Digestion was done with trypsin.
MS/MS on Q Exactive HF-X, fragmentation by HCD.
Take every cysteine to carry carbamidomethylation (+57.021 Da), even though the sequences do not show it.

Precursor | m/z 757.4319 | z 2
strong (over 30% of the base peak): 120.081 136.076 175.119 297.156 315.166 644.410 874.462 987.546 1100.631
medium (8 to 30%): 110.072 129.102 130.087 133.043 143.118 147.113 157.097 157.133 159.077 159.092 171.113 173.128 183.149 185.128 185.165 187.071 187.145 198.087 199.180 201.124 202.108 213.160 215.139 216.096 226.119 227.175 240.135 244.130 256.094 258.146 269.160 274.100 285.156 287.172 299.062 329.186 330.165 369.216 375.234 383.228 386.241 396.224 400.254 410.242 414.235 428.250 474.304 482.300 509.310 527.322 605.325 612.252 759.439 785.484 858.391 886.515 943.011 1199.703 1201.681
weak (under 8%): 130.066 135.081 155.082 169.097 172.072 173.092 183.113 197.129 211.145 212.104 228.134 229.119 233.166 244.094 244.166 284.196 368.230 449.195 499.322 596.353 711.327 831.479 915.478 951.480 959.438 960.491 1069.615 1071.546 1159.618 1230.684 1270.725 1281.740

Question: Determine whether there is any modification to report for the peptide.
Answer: No reportable modification.

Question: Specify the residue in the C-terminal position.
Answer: R, that is, arginine.

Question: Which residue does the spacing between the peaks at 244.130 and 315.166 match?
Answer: The residue matching the gap of 71.036 is alanine (A), residue mass 71.037.

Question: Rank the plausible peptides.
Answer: VGSAVLLDDGLVSLR
Estimated confidence: confident

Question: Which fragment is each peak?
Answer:
- 129.102: a2
- 143.118: int(AV-CO)
- 157.097: b2
- 159.077: int(SA)
- 171.113: int(AV)
- 173.128: int(SL-CO)
- 175.119: y1
- 183.113: int(SL-H2O)
- 185.165: int(VL-CO)
- 198.087: int(GSA-H2O)
- 199.180: int(LL-CO)
- 201.124: int(SL)
- 213.160: int(VL)
- 216.096: int(GSA)
- 226.119: b3-H2O
- 227.175: int(LL)
- 229.119: int(LD)
- 240.135: int(SAV-H2O)
- 244.130: b3
- 258.146: int(SAV)
- 284.196: int(AVL)
- 287.172: a4
- 297.156: b4-H2O
- 315.166: b4
- 375.234: y3
- 386.241: a5
- 396.224: b5-H2O
- 414.235: b5
- 474.304: y4
- 499.322: a6
- 509.310: b6-H2O
- 527.322: b6
- 644.410: y6
- 759.439: y7
- 874.462: y8
- 987.546: y9
- 1100.631: y10
- 1199.703: y11
- 1270.725: y12

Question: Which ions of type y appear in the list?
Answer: y1, y3, y4, y6, y7, y8, y9, y10, y11 and y12.

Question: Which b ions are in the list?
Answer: b2, b3, b4, b5 and b6.

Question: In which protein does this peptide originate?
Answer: Pyruvate kinase (PYK, D7FPK7), residues 138 to 152.